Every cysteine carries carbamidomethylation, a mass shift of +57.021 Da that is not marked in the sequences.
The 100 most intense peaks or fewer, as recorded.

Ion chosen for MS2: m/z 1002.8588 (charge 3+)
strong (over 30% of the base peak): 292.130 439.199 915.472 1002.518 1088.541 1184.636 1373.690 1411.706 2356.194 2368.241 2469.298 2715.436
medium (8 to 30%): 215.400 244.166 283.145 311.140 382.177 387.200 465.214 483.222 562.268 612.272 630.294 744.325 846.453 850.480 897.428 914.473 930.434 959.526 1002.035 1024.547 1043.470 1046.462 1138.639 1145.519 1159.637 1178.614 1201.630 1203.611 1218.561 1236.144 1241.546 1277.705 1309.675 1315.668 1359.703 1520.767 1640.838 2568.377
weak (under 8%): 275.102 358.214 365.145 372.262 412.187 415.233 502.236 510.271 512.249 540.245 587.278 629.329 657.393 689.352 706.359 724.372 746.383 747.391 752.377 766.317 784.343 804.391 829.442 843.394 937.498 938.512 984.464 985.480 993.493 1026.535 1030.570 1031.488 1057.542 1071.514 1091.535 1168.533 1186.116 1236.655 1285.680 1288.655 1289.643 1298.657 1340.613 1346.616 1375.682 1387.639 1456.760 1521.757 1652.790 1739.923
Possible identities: {"YQFVTPLTSMVVTKPQEGEVDVADKPK": "90%"}
Modified residues: none
Source protein: Uncharacterized protein isoform X1 (itih3b.2, A0A8M6Z906)
Residues: 570-596
Observed mass: 3005.555 Da
Peak labels: y(2)+ 244.166, b(2)-NH3+ 275.102, b(2)+ 292.130, y(3)+ 372.262, int PQEG 412.187, b(3)+ 439.199, y(6)+ 657.393, y(13)++ 706.359, y(10)+ 1057.542, y(22)++ 1184.636, b(25)-NH3++ 1373.690, y(13)+ 1411.706, y(15)+ 1640.838, y(16)+ 1739.923, y(22)+ 2368.241, y(23)+ 2469.298, y(24)+ 2568.377, y(25)+ 2715.436

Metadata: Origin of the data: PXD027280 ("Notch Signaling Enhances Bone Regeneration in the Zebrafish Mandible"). The sample comes from Danio rerio. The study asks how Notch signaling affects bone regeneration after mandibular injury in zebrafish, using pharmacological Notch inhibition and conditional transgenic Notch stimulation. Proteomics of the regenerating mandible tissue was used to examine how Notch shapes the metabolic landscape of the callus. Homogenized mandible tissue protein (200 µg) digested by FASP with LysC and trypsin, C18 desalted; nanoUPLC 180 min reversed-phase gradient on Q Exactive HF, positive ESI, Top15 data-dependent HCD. Experimental condition: material: regenerating mandible tissue. Digestion enzyme: trypsin. Data acquired on Q Exactive HF. The software merged each recognised isotope cluster into one peak at charge 1.